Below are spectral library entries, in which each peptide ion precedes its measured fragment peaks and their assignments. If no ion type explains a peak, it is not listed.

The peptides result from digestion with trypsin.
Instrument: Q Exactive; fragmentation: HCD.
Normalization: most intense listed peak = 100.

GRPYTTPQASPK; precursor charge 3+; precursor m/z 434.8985
101.07 = 9 imm Q
129.10 = 68 y1-H2O
130.09 = 15 y1-NH3
136.08 = 21 imm Y
147.11 = 23 y1
185.09 = 9 int(SP)
197.10 = 18 b2-NH3
214.13 = 16 b2
226.12 = 26 int(PQ)
226.15 = 9 y2-H2O
233.13 = 17 int(PY-CO)
244.17 = 28 y2
261.12 = 11 int(PY)
279.14 = 9 b5-H2O++
297.16 = 9 int(PQA)
305.66 = 15 y6-NH3++
314.18 = 97 y6++
329.67 = 20 b6-H2O++
331.20 = 17 y3
356.19 = 11 y7-NH3++
384.23 = 10 y4-H2O
402.24 = 24 y4
474.25 = 19 b4
513.27 = 16 y5-NH3
530.29 = 26 y5
557.28 = 45 b5-H2O
575.29 = 33 b5
627.35 = 100 y6
648.35 = 22 a6
658.33 = 13 b6-H2O
676.34 = 33 b6
Est. probability: 0.99

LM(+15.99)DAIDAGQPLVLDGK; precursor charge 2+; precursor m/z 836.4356
129.10 = 10 y1-H2O
197.13 = 11 b2-CH4SO
204.13 = 30 y2
261.13 = 38 b2
263.07 = 16 int(M(+15.99)D)
300.16 = 12 int(DAI)
310.21 = 5 int(PLV)
312.16 = 8 b3-CH4SO
319.16 = 26 y3
334.11 = 21 int(M(+15.99)DA)
376.15 = 53 b3
383.19 = 9 b4-CH4SO
419.19 = 19 a4
432.25 = 61 y4
447.19 = 75 b4
496.28 = 9 b5-CH4SO
531.31 = 23 y5
538.32 = 12 int(PLVLD)
560.28 = 19 b5
657.29 = 6 b6-H2O
675.30 = 12 b6
741.45 = 98 y7
746.34 = 6 b7
852.48 = 6 y8-NH3
926.53 = 52 y9
931.42 = 12 b9
997.57 = 37 y10
1112.59 = 100 y11
1225.68 = 39 y12
1296.72 = 12 y13
1411.75 = 39 y14
Est. probability: 0.99

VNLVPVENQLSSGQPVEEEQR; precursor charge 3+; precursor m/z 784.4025
169.13 = 12 int(VP-CO)
175.12 = 14 y1
197.13 = 9 int(VP)
214.12 = 55 b2
303.18 = 7 y2
326.17 = 8 int(PVE)
327.20 = 82 b3
398.28 = 11 a4
426.27 = 21 b4
432.22 = 6 y3
440.21 = 6 int(PVEN)
443.72 = 25 y7++
561.26 = 11 y4
568.27 = 12 int(PVENQ)
681.36 = 15 int(PVENQL)
690.31 = 22 y5
789.37 = 9 y6
886.43 = 100 y7
954.96 = 6 y17-NH3++
963.46 = 27 y17++
1014.49 = 8 y8
1071.51 = 14 y9
1158.55 = 16 y10
1245.57 = 27 y11
1358.66 = 8 y12
Est. probability: 0.99